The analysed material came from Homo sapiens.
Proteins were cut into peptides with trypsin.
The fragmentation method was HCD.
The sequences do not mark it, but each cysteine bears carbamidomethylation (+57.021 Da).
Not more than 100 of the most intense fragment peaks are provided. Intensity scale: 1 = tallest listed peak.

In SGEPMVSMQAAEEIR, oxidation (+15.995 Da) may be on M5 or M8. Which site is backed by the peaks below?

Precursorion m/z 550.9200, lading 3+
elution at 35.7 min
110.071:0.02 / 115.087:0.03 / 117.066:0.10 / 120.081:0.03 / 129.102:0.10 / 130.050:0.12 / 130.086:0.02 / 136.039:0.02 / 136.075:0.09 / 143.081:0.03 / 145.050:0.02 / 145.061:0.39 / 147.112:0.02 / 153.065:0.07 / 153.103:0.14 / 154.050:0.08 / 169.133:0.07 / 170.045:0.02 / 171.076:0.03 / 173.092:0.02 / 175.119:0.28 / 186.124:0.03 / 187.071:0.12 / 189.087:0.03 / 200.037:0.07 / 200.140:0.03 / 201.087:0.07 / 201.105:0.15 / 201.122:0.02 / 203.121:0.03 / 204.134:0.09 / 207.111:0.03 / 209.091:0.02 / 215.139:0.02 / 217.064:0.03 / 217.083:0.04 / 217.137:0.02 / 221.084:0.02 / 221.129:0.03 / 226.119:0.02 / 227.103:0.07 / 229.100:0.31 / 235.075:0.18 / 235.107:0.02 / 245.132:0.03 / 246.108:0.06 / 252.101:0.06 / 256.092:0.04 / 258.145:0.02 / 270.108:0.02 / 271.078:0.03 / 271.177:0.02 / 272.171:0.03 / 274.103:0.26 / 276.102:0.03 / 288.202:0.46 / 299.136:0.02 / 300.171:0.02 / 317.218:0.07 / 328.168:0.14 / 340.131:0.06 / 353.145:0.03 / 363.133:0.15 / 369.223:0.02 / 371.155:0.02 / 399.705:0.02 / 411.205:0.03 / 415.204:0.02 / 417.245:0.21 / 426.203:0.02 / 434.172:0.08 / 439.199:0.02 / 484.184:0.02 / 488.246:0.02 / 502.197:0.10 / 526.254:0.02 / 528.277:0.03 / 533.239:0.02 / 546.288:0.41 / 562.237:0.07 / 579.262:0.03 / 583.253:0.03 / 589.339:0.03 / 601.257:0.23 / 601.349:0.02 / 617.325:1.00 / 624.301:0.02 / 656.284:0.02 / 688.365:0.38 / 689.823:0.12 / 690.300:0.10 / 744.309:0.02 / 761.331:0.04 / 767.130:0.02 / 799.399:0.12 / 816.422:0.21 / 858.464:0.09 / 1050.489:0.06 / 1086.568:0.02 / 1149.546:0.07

On the basis of b5 at 502.197, y9 at 1050.489 and y10 at 1149.546, the site that fits is M8, not M5. SGEPMVSM(+15.99)QAAEEIR, modified at M8.

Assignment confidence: very strong
Fragment matches: y1 = 175.119, y2 = 288.202, y3 = 417.245, y4 = 546.288, y5 = 617.325, y6 = 688.365, y7 = 816.422, y9 = 1050.489, y10 = 1149.546, b2 = 145.061, b3 = 274.103, b4 = 371.155, b5 = 502.197, y2-NH3 = 271.177, y4-H2O = 528.277, y7-NH3 = 799.399, y7-H2O++ = 399.705, b3-H2O = 256.092, b4-H2O = 353.145, b5-H2O = 484.184, b6-H2O = 583.253, a2 = 117.066, a3 = 246.108, internal AA-CO = 115.087, internal AA = 143.081, internal AE-CO = 173.092, internal GE = 187.071, internal AE = 201.087, internal PM-CO = 201.105, internal EP-H2O = 209.091, internal SM(+15.99)-H2O = 217.064, internal EP = 227.103, internal PM = 229.100, internal SM(+15.99) = 235.075, internal M(+15.99)Q = 276.102, internal PMV = 328.168, internal SM(+15.99)Q = 363.133, internal PMVS = 415.204, internal SM(+15.99)QA = 434.172, internal PMVSM(+15.99) = 562.237